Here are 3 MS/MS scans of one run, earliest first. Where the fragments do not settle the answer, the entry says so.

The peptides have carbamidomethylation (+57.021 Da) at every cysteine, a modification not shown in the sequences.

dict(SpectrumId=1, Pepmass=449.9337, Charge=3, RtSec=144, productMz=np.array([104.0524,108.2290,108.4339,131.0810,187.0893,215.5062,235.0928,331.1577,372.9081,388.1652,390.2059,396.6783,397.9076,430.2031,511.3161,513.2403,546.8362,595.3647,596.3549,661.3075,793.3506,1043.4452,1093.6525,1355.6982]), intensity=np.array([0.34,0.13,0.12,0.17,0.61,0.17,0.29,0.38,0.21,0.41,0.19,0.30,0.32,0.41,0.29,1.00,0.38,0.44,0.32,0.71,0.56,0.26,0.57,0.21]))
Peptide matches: no peptide assigned

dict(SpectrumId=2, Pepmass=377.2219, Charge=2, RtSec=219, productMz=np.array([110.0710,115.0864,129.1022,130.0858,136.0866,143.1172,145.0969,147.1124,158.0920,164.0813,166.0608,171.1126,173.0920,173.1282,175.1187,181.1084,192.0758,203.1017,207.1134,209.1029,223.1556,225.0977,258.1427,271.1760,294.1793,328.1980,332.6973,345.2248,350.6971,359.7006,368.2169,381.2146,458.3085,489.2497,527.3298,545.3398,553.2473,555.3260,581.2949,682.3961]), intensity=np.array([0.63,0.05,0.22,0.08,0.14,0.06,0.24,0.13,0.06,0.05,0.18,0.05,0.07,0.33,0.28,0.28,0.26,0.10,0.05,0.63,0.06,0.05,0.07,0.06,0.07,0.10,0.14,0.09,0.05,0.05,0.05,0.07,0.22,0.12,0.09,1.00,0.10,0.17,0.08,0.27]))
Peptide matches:
1. AHSLGIR 90%
Calculated mass: 752.4293 Da
Intensity explained: 61%
Order not shown by the fragments: G5-I6
Fragment matches:
110.0710	imm. H
143.1172	int. LG-CO
158.0920	y(1)-NH3
171.1126	int. LG
175.1187	y(1)
181.1084	a(2)
209.1029	b(2)
225.0977	int. HS
258.1427	int. SLG
271.1760	y(2)-NH3
328.1980	y(3)-NH3
332.6973	y(6)-H2O(2+)
345.2248	y(3)
368.2169	precursor-H2O(2+)
458.3085	y(4)
527.3298	y(5)-H2O
545.3398	y(5)
682.3961	y(6)

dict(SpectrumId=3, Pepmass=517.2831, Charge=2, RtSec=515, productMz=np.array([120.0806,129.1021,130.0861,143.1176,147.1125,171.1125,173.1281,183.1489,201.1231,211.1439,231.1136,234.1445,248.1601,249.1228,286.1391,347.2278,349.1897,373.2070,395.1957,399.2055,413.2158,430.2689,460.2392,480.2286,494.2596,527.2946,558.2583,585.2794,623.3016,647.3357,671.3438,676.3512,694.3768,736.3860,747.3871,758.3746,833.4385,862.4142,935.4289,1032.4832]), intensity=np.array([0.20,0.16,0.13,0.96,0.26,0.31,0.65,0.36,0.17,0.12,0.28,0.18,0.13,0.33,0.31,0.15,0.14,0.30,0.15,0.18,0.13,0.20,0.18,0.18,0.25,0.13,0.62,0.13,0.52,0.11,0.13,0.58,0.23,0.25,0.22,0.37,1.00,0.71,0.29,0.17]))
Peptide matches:
1. SLPIYSPEK 95%
Calculated mass: 1032.5492 Da
Intensity explained: 30%
Order not shown by the fragments: S1-L2, P7-E8
Fragment matches:
129.1021	y(1)-H2O
130.0861	y(1)-NH3
147.1125	y(1)
173.1281	a(2)
201.1231	b(2)
373.2070	y(3)
460.2392	y(4)
623.3016	y(5)
736.3860	y(6)
833.4385	y(7)

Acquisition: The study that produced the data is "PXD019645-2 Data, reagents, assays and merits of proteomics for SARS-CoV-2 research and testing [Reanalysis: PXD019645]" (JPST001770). Enzymatic digestion was performed using trypsin. Data acquired on Orbitrap Fusion Lumos.